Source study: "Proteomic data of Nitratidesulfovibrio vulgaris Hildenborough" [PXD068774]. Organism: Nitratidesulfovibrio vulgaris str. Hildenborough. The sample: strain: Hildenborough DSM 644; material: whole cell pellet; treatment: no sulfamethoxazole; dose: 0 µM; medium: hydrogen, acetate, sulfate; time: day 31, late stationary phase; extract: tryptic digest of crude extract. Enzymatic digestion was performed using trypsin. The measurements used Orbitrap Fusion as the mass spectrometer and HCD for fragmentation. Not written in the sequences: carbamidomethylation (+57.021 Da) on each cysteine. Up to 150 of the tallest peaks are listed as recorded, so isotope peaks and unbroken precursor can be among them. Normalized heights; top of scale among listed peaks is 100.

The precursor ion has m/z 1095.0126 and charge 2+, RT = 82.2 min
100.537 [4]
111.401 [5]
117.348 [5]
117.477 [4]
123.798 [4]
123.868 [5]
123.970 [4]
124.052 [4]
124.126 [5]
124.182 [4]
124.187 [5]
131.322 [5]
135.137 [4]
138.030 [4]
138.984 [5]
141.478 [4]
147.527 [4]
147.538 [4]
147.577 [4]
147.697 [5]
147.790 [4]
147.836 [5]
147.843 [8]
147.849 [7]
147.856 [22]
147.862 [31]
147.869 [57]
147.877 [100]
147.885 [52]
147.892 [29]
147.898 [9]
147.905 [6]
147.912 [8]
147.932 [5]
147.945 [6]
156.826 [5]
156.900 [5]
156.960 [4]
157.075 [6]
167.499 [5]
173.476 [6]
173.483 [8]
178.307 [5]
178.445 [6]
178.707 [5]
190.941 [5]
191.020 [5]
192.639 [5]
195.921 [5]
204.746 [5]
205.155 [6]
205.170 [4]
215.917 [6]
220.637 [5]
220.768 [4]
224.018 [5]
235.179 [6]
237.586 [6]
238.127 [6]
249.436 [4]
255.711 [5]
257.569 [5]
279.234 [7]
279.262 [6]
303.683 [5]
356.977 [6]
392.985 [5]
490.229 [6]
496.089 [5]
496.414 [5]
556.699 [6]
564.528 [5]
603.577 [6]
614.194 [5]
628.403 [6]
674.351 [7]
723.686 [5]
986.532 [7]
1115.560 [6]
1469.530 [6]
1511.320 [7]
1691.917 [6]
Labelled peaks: 490.229 = y4, 674.351 = y6, 986.532 = y9, 1115.560 = y10
Sequences that fit: {"EAGQDTTELEEQLAALDAER": "60%"}
Measured neutral mass: 2188.011 Da